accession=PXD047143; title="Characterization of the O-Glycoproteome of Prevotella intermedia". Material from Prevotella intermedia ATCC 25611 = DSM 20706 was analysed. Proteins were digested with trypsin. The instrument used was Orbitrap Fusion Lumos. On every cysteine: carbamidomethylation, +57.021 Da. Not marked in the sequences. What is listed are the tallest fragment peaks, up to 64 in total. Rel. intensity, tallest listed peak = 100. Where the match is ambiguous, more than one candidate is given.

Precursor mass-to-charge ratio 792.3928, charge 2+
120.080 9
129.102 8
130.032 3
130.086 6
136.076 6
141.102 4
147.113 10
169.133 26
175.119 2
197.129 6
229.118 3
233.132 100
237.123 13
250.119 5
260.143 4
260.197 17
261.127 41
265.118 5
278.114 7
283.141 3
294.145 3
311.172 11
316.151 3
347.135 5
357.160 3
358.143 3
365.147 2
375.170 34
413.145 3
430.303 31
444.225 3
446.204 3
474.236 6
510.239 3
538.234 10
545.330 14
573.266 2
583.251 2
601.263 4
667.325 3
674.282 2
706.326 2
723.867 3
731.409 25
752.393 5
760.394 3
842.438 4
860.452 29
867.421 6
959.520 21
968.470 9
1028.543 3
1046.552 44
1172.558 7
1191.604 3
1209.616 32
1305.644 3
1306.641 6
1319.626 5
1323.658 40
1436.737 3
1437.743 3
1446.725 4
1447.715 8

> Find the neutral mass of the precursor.
1582.771 Da, found by subtracting 1.00728 from the m/z and multiplying the difference by 2.

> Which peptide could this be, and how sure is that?
M(+15.99)INYSVEWDGILK
Conf.: 0.99

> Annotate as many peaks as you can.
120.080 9 ?
129.102 8 y1-H2O
130.032 3 ?
130.086 6 y1-NH3
136.076 6 Imm-Y
141.102 4 ?
147.113 10 y1
169.133 26 ?
175.119 2 ?
197.129 6 b2-CH4SO
229.118 3 int(VE)
233.132 100 a2
237.123 13 ?
250.119 5 int(NY-CO)
260.143 4 ?
260.197 17 y2
261.127 41 b2
265.118 5 ?
278.114 7 int(NY)
283.141 3 ?
294.145 3 ?
311.172 11 b3-CH4SO
316.151 3 int(SVE)
347.135 5 int(NYS-H2O)
357.160 3 b3-H2O
358.143 3 b3-NH3
365.147 2 int(NYS)
375.170 34 b3
413.145 3 ?
430.303 31 y4
444.225 3 ?
446.204 3 ?
474.236 6 b4-CH4SO
510.239 3 a4
538.234 10 b4
545.330 14 y5
573.266 2 ?
583.251 2 ?
601.263 4 ?
667.325 3 ?
674.282 2 ?
706.326 2 b6-H2O
723.867 3 ?
731.409 25 y6
752.393 5 ?
760.394 3 prec-CH4SO++
842.438 4 y7-H2O
860.452 29 y7
867.421 6 ?
959.520 21 y8
968.470 9 ?
1028.543 3 y9-H2O
1046.552 44 y9
1172.558 7 ?
1191.604 3 y10-H2O
1209.616 32 y10
1305.644 3 y11-H2O
1306.641 6 y11-NH3
1319.626 5 ?
1323.658 40 y11
1436.737 3 y12
1437.743 3 y12 M+1
1446.725 4 ?
1447.715 8 ?
Another precursor seems to contribute: TYFGFTDAEYITR [z=2] - y1 (175.12), b2 (265.12), y6 (752.39), y7 (867.42), y8 (968.47), y10 (1172.56), y11 (1319.63)